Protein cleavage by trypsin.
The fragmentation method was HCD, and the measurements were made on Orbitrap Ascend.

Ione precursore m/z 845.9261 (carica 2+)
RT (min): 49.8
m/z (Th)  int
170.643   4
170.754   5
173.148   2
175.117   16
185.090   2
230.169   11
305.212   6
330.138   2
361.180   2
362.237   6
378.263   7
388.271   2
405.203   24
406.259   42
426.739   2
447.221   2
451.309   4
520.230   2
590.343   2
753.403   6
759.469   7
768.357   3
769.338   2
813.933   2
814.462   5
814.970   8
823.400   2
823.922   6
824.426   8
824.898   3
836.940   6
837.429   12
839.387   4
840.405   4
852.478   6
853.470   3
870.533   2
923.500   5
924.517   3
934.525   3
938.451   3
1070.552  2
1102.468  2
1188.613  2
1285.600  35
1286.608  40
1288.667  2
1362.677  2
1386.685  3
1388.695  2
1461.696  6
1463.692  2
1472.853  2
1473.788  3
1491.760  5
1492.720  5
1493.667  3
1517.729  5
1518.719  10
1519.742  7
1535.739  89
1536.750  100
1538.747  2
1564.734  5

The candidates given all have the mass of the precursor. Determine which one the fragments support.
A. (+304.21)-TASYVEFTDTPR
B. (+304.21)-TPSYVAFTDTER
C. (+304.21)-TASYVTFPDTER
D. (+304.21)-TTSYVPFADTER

Option B. The b and y ions that match come to 3 for A, 12 for B, 5 for C and 5 for D.

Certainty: confident, 99%
Assigned peaks: 175.117 [y1], 305.212 [whole tag], 378.263 [a1], 405.203 [y3], 406.259 [b1], 447.221 [internal PSYV], 520.230 [y4], 590.343 [b3], 753.403 [b4], 768.357 [y6], 836.940 [parent-H2O^2+], 837.429 [parent-NH3^2+], 839.387 [y7], 852.478 [b5], 923.500 [b6], 938.451 [y8], 1285.600 [y11], 1286.608 [y11 M+1]